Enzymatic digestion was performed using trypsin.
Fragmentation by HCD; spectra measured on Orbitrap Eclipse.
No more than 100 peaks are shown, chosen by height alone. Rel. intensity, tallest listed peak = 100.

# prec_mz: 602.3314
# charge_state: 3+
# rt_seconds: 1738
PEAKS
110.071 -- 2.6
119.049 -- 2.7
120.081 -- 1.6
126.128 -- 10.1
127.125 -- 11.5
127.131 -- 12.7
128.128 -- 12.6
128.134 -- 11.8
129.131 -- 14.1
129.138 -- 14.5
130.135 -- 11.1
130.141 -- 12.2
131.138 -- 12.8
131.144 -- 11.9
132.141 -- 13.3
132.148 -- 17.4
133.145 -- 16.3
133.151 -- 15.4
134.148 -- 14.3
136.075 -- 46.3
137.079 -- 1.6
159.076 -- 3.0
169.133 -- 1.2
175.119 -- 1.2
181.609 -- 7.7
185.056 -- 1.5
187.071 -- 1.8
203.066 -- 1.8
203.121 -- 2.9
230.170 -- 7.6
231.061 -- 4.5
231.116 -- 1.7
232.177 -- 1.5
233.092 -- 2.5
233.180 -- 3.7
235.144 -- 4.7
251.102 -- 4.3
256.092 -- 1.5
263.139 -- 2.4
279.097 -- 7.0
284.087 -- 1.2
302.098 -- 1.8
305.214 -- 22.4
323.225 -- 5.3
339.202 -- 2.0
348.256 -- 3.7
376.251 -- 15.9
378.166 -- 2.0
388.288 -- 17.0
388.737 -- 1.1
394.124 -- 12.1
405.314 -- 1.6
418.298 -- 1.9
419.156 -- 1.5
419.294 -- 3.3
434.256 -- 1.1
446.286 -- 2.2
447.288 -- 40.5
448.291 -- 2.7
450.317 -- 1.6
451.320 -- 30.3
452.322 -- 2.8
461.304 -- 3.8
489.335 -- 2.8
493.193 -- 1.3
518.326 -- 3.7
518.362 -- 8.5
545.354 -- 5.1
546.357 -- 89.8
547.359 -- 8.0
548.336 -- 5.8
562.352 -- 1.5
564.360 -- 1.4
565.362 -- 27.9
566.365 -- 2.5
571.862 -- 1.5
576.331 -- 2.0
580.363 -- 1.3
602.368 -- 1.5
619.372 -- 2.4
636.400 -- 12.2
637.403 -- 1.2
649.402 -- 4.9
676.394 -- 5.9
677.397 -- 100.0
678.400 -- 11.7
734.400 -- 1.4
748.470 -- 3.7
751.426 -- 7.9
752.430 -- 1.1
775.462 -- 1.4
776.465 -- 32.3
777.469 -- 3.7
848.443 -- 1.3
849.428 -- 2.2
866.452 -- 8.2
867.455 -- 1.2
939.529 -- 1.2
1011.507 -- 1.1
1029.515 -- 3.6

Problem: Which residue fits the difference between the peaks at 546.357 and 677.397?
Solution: Observed 131.040, residue mass 131.040, matched to methionine (M).

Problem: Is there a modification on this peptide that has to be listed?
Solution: Yep: a TMTpro tag on the N-terminus and a TMTpro tag on K11.

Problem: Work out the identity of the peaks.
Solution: 126.128 tag reporter, 127.125 tag reporter, 127.131 tag reporter, 128.128 tag reporter, 128.134 tag reporter, 129.131 tag reporter, 129.138 tag reporter, 130.135 tag reporter, 130.141 tag reporter, 131.138 tag reporter, 131.144 tag reporter, 132.141 tag reporter, 132.148 tag reporter, 133.145 tag reporter, 133.151 tag reporter, 134.148 tag reporter, 136.075 imm(Y), 137.079 imm(Y) iso1, 159.076 int(DA-CO), 187.071 int(DA), 203.066 int(DD-CO), 203.121 int(VM-CO), 231.061 int(DD), 231.116 int(VM), 235.144 int(VY-CO), 251.102 int(YD-CO), 263.139 int(VY), 279.097 int(YD), 302.098 int(DDA), 305.214 tag ion, 348.256 a1, 376.251 b1, 378.166 int(VYD), 394.124 int(YDD), 419.294 a2, 447.288 b2, 448.291 b2 iso1, 451.320 y1, 452.322 y1 iso1, 493.193 int(VYDD), 518.362 a3, 546.357 b3, 547.359 b3 iso1, 548.336 y2-NH3, 565.362 y2, 566.365 y2 iso1, 619.372 y3-NH3, 636.400 y3, 637.403 y3 iso1, 649.402 a4, 677.397 b4, 678.400 b4 iso1, 734.400 y4-NH3, 748.470 a5, 751.426 y4, 752.430 y4 iso1, 776.465 b5, 777.469 b5 iso1, 848.443 y5-H2O, 849.428 y5-NH3, 866.452 y5, 867.455 y5 iso1, 939.529 b6, 1011.507 y6-H2O, 1029.515 y6

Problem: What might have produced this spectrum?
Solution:
1. [TMTpro]-AAVMVYDDANK[TMTpro] [99%]

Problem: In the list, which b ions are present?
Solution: b1, b2, b3, b4, b5 and b6.

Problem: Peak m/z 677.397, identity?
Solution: The ion b4 gives the peak at m/z 677.397; it corresponds to the first 4 residues (AAVM), charge 1+.

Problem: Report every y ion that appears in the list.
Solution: y1, y2, y3, y4, y5 and y6.

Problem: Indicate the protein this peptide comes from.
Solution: Protein enabled homolog (ENAH, Q8N8S7), residues 11 to 21.